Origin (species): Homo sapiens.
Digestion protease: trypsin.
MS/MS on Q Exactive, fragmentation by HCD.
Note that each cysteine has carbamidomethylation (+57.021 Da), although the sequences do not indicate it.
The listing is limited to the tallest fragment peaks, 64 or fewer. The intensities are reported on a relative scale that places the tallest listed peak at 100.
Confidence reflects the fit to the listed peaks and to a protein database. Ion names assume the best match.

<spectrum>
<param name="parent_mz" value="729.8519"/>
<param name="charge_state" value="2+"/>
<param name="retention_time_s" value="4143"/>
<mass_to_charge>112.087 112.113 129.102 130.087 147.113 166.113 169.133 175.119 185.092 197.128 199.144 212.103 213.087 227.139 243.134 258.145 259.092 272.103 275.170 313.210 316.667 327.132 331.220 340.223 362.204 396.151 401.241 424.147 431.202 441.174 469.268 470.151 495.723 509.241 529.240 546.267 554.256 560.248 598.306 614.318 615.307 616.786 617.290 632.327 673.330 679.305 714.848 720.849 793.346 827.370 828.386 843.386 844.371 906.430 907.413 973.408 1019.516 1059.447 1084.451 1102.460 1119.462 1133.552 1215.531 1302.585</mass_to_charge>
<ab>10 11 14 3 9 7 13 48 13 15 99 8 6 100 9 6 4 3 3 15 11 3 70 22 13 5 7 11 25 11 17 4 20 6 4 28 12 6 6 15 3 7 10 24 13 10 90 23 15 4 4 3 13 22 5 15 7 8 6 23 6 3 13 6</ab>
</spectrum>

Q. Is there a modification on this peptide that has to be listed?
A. Yes. To report: an acetaldehyde adduct on the N-terminus.

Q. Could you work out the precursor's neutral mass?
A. From (m/z − 1.00728) × 2 we get 1457.689 Da.

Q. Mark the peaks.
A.
175.119,y1
331.220,y2
632.327,y4
431.202,y7++
495.723,y8++
560.248,y9++
616.786,y10++
673.330,y11++
227.139,b2
340.223,b3
469.268,b4
598.306,b5
313.210,y2-H2O
614.318,y4-H2O
843.386,y7-H2O
844.371,y7-NH3
973.408,y8-NH3
1102.460,y9-NH3
1215.531,y10-NH3
199.144,a2
720.849,parent-H2O++
243.134,IE internal
259.092,EE internal
112.087,imm(R-NH3)
617.290,y10++ isotope

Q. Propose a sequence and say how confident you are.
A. (+26.02)-SLIEEGGDWDRR
Confidence: 90%

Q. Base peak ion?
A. It is b2 at m/z 227.139: the first 2 residues (SL), charge 1+.